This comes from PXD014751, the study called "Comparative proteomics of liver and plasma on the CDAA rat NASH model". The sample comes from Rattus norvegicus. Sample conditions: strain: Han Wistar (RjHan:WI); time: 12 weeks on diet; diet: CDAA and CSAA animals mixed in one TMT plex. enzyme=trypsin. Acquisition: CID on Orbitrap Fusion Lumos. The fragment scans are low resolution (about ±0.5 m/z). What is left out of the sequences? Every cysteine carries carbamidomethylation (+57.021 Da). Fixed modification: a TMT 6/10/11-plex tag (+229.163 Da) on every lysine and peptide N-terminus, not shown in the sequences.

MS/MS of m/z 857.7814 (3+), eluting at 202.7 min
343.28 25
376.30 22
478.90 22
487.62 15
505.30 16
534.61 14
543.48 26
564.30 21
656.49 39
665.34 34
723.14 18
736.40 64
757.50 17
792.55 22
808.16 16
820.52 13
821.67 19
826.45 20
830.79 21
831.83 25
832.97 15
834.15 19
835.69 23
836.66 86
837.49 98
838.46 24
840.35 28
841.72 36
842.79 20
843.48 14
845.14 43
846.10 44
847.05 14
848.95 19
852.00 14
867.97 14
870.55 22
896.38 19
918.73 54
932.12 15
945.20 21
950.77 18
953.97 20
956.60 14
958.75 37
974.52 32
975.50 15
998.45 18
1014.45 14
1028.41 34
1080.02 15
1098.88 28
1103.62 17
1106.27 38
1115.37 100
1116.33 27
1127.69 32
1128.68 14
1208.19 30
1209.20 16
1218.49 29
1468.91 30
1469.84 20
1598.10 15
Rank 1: LPTDTLQELLDEHTACEK
Certainty: 99%
PTMs: only the fixed ones | Chemical formula: C105[13C]8H185N25[15N]2O38S | Calculated mass: 2570.3304 Da | Intensity explained: 51% | Backbone bonds with an ion: 14 of 17 | Neutral mass: 2570.322 Da
Fragment matches: 1115.37 y17++, 837.49 y5, 736.40 y4, 918.73 b14++, 656.49 b4, 958.75 y14++, 665.34 y3, 1127.69 b8, 974.52 y6, 1468.91 b11, 1218.49 y8, 1098.88 b17++, 343.28 b1, 838.46 y5 13C, 376.30 y1, 870.55 b6, 945.20 b15-H2O++, 953.97 b15++, 1469.84 b11 13C, 723.14 y10++, 998.45 b7, 1103.62 y7, 757.50 b5, 505.30 y2, 975.50 y6 13C, 867.97 b13++, 1128.68 b8 13C, 956.60 y6-H2O, 820.52 y5-NH3